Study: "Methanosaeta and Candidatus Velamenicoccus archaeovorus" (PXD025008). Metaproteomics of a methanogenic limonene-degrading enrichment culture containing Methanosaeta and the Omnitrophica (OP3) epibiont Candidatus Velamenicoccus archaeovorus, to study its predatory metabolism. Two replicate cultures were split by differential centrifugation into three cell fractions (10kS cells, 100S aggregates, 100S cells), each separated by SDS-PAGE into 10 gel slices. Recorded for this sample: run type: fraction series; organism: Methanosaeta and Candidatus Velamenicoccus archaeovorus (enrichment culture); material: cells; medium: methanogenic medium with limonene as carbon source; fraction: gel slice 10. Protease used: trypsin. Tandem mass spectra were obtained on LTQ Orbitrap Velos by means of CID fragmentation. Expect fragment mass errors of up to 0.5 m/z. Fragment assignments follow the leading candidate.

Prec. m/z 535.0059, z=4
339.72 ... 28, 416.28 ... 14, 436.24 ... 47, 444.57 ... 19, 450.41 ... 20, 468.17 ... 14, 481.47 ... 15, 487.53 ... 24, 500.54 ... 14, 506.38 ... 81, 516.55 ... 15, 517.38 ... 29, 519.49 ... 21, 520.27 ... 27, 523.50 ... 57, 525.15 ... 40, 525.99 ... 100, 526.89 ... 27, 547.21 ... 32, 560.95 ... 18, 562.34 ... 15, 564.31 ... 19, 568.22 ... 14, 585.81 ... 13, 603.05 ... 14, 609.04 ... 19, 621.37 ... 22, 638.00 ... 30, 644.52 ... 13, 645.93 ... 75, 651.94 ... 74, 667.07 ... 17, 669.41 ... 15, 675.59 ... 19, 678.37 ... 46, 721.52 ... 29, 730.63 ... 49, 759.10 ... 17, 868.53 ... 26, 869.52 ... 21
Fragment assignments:
- y(7)²⁺, 339.72
- y(4), 436.24
- b(12)-H2O²⁺, 523.50
- y(18)³⁺, 547.21
- b(13)²⁺, 560.95
- y(5), 564.31
- y(6), 621.37
- b(15)²⁺, 638.00
- y(22)³⁺, 651.94
- y(23)³⁺, 675.59
- y(7), 678.37
- b(17)-H2O²⁺, 721.52
- b(17)²⁺, 730.63
- b(18)²⁺, 759.10
Putative IDs:
#1 IAGASVPAHAGMGPGGQGGQGM(+15.99)GR (secure, 99%)
Modifications: oxidation on M22 | Formula: C86H141N31O29S2 | Monoisotopic mass: 2135.9953 Da | Bond coverage: 9 of 23 | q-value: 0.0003 | Observed mass: 2135.994 Da